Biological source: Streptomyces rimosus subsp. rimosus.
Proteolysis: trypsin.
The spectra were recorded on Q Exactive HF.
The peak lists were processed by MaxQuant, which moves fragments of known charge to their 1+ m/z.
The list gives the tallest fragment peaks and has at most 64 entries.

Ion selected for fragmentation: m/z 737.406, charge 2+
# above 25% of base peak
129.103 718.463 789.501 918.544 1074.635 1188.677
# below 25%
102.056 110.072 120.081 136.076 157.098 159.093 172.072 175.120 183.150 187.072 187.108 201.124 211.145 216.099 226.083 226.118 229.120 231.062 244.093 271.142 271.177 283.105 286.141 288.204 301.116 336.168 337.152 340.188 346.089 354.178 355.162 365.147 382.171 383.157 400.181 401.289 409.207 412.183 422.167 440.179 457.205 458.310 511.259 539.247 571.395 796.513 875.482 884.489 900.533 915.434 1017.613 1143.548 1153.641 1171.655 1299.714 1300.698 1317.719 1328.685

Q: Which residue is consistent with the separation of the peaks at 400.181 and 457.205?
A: The gap amounts to 57.024; the matching residue is glycine (G) at residue mass 57.021.

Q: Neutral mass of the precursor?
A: From (m/z − 1.00728) × 2 we get 1472.797 Da.

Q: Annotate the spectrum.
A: 918.544 (y8); 789.501 (y7); 129.103 (a2); 1074.635 (y10); 1188.677 (y11); 718.463 (y6); 157.098 (b2); 458.310 (y4); 1017.613 (y9); 175.120 (y1); 571.395 (y5); 440.179 (b5-NH3); 120.081 (imm(F)); 1317.719 (y12); 900.533 (y8-H2O); 226.083 (internal EN-H2O); 1300.698 (y12-NH3); 102.056 (imm(E)); 286.141 (b3); 301.116 (internal ENG); 288.204 (y2); 244.093 (internal EN); 1171.655 (y11-NH3); 383.157 (b4-NH3); 271.142 (internal NGV); 283.105 (internal ENG-H2O); 172.072 (internal NG); 229.120 (internal VE); 382.171 (b4-H2O); 400.181 (b4); 539.247 (b6-NH3); 201.124 (internal VE-CO); 457.205 (b5); 271.177 (y2-NH3); 401.289 (y3); 216.099 (internal EN-CO)

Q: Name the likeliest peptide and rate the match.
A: {"GVENGVEAFLGLLR": "near certain, 99%"}

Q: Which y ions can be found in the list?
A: y1, y2, y3, y4, y5, y6, y7, y8, y9, y10, y11 and y12.